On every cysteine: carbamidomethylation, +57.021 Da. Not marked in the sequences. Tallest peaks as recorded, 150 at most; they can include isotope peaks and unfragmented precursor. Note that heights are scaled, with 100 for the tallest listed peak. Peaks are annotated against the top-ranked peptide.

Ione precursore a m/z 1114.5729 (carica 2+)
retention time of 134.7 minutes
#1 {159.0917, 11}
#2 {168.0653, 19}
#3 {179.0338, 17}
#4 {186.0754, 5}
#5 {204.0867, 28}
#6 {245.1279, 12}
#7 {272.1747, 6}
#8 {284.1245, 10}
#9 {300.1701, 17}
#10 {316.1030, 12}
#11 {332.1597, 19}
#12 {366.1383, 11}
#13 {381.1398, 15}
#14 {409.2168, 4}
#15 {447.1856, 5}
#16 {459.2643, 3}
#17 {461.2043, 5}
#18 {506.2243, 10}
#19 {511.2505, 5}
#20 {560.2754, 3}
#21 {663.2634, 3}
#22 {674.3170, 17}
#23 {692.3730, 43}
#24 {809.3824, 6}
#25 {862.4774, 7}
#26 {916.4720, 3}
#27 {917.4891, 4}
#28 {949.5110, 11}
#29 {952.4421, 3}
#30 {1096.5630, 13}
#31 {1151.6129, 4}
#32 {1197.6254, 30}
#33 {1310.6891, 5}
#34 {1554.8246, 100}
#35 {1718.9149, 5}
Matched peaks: 1554.8246 [y14], 692.3730 [y6], 1197.6254 [y11], 332.1597 [internal PAY], 674.3170 [b6], 1096.5630 [y10], 245.1279 [internal PF], 949.5110 [y9], 284.1245 [internal DPA], 862.4774 [y8], 1310.6891 [y12], 511.2505 [b5], 447.1856 [internal DPAY], 409.2168 [y3]
Suggested sequence: LNDPAYPFITFSGIPSVSFR, fairly high, 90%
Calculated mass: 2227.1314 Da; Mass error: -0.0 ppm; Cleavages seen: 9 of 19; Protein match: Transferrin receptor protein 1 (tfr1a, A0A1S3QWQ7); Protein positions: 539-558; Organism: Salmo salar; Measured neutral mass: 2227.131 Da; Residues the ladder does not order: L1-A5, P7-F8, G13-I14, P15-V17, S18-R20

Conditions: The biological source of the sample is Salmo salar. The proteins had been digested by trypsin. Measured on Q Exactive.